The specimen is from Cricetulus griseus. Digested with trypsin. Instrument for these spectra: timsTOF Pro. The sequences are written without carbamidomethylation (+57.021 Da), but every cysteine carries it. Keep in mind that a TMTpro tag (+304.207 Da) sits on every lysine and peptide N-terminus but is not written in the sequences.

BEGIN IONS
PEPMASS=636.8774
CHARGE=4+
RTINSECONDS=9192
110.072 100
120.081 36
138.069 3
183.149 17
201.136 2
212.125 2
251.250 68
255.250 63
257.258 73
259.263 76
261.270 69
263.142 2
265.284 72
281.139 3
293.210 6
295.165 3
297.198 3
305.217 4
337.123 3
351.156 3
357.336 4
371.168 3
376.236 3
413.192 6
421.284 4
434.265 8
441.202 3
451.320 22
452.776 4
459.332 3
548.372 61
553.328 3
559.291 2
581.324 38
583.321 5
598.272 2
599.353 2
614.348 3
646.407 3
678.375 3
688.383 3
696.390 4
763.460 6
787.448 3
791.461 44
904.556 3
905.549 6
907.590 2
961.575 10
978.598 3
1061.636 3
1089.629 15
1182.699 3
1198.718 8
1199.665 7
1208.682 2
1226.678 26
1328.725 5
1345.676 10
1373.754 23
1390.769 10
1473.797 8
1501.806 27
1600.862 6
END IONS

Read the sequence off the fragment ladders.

Neutral mass 2543.480 Da (precursor m/z 636.8774, 4+).

b ladder from the N-terminus, baseline proton = 1.007:
b1 434.265: +433.258 = E with the terminal +304.21
b2 581.324: +147.059 = F
b3 678.375: +97.051 = P
b4 791.461: +113.086 = L/I
b5 904.556: +113.095 = L/I
b6 961.575: +57.019 = G
b7 1089.629: +128.054 = Q
b8 1226.678: +137.049 = H
b9 1373.754: +147.076 = F
b10 1501.806: +128.052 = Q
b11 1600.862: +99.056 = V
The gap from the last b ion to the whole peptide (MH+, less water) is 925.62, which corresponds to a gap that this step does not resolve

What the steps support is EFPLLGQHFQV(925.62 Da); they leave the rest open. Each L may be isoleucine.

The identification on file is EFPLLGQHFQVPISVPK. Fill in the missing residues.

925.62 Da is PISVPK[TMTpro], whose residues add up to 925.592.
The peptide's calculated mass is 2543.476 Da.

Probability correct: 0.99
Annotation: 110.072 [immonium H] | 548.372 [y2] | 791.461 [b4] | 581.324 [b2] | 120.081 [immonium F] | 1501.806 [b10] | 1226.678 [b8] | 1373.754 [b9] | 451.320 [y1] | 1089.629 [b7] | 961.575 [b6] | 434.265 [b1] | 1600.862 [b11] | 413.192 [QHF internal] | 1061.636 [a7] | 678.375 [b3] | 904.556 [b5] | 553.328 [a2] | 1208.682 [b8-H2O]